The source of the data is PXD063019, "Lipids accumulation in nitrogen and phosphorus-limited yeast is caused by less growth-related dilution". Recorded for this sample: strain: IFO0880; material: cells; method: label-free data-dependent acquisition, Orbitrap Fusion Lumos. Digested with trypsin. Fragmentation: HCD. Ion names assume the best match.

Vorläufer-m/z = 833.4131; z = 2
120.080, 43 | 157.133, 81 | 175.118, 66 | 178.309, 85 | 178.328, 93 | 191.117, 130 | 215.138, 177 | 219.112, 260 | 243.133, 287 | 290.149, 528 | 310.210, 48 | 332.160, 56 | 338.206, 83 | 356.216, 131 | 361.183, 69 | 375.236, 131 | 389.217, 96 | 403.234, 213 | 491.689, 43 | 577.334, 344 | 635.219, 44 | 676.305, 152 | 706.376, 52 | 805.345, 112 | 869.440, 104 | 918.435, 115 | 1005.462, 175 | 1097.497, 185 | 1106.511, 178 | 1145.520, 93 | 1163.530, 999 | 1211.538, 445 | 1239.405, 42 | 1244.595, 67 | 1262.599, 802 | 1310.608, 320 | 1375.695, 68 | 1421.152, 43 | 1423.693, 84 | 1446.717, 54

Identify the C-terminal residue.
Lysine, symbol K.

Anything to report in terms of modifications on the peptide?
Yes. Present: N-ethylmaleimide on C6.

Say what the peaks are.
120.080 (immonium F), 215.138 (a2), 243.133 (b2), 332.160 (internal-PSF), 338.206 (b3-H2O), 356.216 (b3), 375.236 (y3-H2O), 577.334 (y5), 706.376 (y6), 869.440 (y7), 1097.497 (y8), 1211.538 (y9), 1310.608 (y10), 1423.693 (y11)

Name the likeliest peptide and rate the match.
ELIVNC[Nethylmaleimide]YEPSFVK (confident, 99%)
Probable co-eluting peptide: AFAIVGTSIEWEGER/2 at m/z 832.92, with 175.118 (y1), 219.112 (b2), 290.149 (b3), 361.183 (y3), 403.234 (b4), 676.305 (y5), 805.345 (y6), 918.435 (y7), 1005.462 (y8), 1106.511 (y9), 1163.530 (y10), 1262.599 (y11), 1446.717 (y13)